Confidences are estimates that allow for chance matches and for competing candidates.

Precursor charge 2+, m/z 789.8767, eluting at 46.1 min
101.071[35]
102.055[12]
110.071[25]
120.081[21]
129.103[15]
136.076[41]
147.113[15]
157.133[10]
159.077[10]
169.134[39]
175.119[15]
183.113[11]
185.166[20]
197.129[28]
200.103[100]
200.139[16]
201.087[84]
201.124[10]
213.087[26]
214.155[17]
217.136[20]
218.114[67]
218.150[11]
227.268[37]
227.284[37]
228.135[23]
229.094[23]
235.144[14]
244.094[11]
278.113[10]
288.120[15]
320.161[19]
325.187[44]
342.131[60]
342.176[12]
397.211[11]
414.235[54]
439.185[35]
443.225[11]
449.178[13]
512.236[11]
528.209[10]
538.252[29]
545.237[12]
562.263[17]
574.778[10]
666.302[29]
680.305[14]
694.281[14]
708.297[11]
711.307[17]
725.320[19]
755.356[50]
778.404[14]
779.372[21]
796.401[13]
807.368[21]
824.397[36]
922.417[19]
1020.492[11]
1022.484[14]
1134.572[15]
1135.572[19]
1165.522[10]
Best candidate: VYGYNNIPDEPVQA, probability 0.90
Modified residues: none
Calculated monoisotopic mass: 1577.7362 Da
Mass error: +1.7 ppm
Residues whose order the peaks leave open: V1-G3, Y4-N6, P8-E10, P11-V12, Q13-A14
What each peak is: y2 (218.114), y4 (414.235), y7 (755.356), b3 (320.161), b6 (711.307), b7 (824.397), b10 (1165.522), y2-H2O (200.103), y2-NH3 (201.087), y4-NH3 (397.211), b6-NH3 (694.281), b7-NH3 (807.368), a2 (235.144), a7 (796.401), internal NIP (325.187), internal PDE (342.131), internal NNI (342.176), internal PDEP (439.185), internal GYNN (449.178), internal PDEPV (538.252), immonium Q (101.071), immonium E (102.055), immonium Y (136.076)

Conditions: Enzyme used for proteolysis: trypsin. Fragmentation by HCD.